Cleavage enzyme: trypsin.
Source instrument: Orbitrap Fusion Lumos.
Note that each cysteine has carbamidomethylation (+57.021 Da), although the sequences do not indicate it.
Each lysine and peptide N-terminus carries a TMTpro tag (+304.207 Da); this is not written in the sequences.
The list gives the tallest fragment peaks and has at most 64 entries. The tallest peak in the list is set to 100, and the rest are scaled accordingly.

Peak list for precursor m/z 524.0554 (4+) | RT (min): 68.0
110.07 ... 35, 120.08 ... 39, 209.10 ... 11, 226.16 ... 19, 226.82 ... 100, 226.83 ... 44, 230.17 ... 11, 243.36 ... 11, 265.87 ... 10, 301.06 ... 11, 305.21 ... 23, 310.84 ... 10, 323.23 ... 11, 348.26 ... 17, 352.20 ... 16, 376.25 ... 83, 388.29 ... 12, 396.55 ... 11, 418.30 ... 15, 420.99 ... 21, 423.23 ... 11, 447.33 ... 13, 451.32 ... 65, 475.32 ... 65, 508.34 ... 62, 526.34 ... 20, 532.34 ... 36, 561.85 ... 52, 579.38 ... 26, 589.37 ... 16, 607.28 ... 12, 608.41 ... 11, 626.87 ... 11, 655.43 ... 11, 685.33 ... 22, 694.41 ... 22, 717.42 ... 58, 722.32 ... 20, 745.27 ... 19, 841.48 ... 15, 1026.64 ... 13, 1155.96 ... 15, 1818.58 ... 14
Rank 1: AVGGQITLHAFDAGK
Confidence: near certain
Could also be: none found
Formula: C82[13C]14H155N21[15N]4O26; Theoretical neutral mass: 2092.1926 Da; Precursor error: -0.1 ppm; Share of listed intensity explained: 58%; Backbone bonds with an ion: 10 of 14
Fragment assignments:
110.07 ... 35 <immonium H>, 120.08 ... 39 <immonium F>, 209.10 ... 11 <int. HA>, 226.16 ... 19 <y1 2+>, 226.82 ... 100 <n/a>, 226.83 ... 44 <n/a>, 230.17 ... 11 <n/a>, 243.36 ... 11 <n/a>, 265.87 ... 10 <n/a>, 301.06 ... 11 <n/a>, 305.21 ... 23 <whole tag>, 310.84 ... 10 <n/a>, 323.23 ... 11 <n/a>, 348.26 ... 17 <a1>, 352.20 ... 16 <int. TLH>, 376.25 ... 83 <b1>, 388.29 ... 12 <n/a>, 396.55 ... 11 <n/a>, 418.30 ... 15 <n/a>, 420.99 ... 21 <n/a>, 423.23 ... 11 <int. TLHA>, 447.33 ... 13 <a2>, 451.32 ... 65 <y1>, 475.32 ... 65 <b2>, 508.34 ... 62 <y2>, 526.34 ... 20 <n/a>, 532.34 ... 36 <b3>, 561.85 ... 52 <n/a>, 579.38 ... 26 <y3>, 589.37 ... 16 <b4>, 607.28 ... 12 <n/a>, 608.41 ... 11 <n/a>, 626.87 ... 11 <b10 2+>, 655.43 ... 11 <n/a>, 685.33 ... 22 <n/a>, 694.41 ... 22 <y4>, 717.42 ... 58 <b5>, 722.32 ... 20 <n/a>, 745.27 ... 19 <n/a>, 841.48 ... 15 <y5>, 1026.64 ... 13 <n/a>, 1155.96 ... 15 <n/a>, 1818.58 ... 14 <n/a>